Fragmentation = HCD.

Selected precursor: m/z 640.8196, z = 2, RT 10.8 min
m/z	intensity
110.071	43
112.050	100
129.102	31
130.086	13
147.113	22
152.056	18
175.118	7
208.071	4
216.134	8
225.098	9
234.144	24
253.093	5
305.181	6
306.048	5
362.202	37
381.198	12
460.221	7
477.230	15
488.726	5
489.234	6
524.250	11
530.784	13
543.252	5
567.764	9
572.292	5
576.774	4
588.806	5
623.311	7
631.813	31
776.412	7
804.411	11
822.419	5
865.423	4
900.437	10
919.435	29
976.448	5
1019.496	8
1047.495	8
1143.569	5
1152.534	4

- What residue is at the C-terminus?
  Residue: lysine (K).

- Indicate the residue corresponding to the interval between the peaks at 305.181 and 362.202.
  The peaks are 57.021 apart, matching glycine (G) with residue mass 57.021.

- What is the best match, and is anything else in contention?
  {"HSRPGPTAN[+0.9840]GASK": 0.99}

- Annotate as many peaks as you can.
  imm(H)	110.071
y1-H2O	129.102
y1-NH3	130.086
y1	147.113
y2-H2O	216.134
b2	225.098
y2	234.144
y3	305.181
y4	362.202
b3	381.198
b9²⁺	460.221
y5	477.230
b10²⁺	488.726
b11²⁺	524.250
b12²⁺	567.764
y12²⁺	572.292
parent-H2O²⁺	631.813
a8	776.412
b8	804.411
y10	900.437
b9	919.435
b10	976.448
a11	1019.496
b11	1047.495
y12	1143.569

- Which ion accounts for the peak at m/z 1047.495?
  m/z 1047.495 is assigned as b11, that is, the first 11 residues (HSRPGPTANGA), charge 1+.